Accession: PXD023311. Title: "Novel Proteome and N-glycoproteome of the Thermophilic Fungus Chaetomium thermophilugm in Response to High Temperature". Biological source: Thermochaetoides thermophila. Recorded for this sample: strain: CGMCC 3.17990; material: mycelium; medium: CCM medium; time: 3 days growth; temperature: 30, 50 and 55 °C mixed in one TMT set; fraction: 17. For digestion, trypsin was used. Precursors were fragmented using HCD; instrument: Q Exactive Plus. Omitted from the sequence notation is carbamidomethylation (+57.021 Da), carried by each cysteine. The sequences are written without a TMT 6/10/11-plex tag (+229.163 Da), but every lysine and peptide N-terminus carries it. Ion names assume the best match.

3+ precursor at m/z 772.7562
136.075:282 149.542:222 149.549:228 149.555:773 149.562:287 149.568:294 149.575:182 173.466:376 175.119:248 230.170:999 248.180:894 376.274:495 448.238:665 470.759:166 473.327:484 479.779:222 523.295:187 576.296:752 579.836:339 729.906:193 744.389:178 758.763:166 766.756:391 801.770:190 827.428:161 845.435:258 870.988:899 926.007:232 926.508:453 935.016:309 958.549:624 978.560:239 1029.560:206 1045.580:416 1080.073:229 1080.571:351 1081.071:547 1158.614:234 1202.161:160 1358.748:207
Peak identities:
230.17 → whole tag
870.99 → y14²⁺
576.30 → b2
448.24 → b1
958.55 → y6
926.51 → y15-NH3²⁺
1045.58 → y7
766.76 → precursor-H2O³⁺
579.84 → y8²⁺
935.02 → y15²⁺
845.44 → b5
175.12 → y1
926.01 → y15-H2O²⁺
479.78 → y6²⁺
1358.75 → y10
1029.56 → b7
523.30 → y7²⁺
744.39 → b4
827.43 → b5-H2O
Call: W[+31.9898]QPATLAELSPEEAKR, probability 90%
Modifications: dioxidation on W1
Elemental formula: C97[13C]8H168N24[15N]2O32
Protein: 3-hydroxyisobutyryl-CoA hydrolase (CTHT_0061360, G0SFA5)
Species: Chaetomium thermophilum
Measured neutral mass: 2315.247 Da
Stretches of unproven order: P3-A4, P11-K15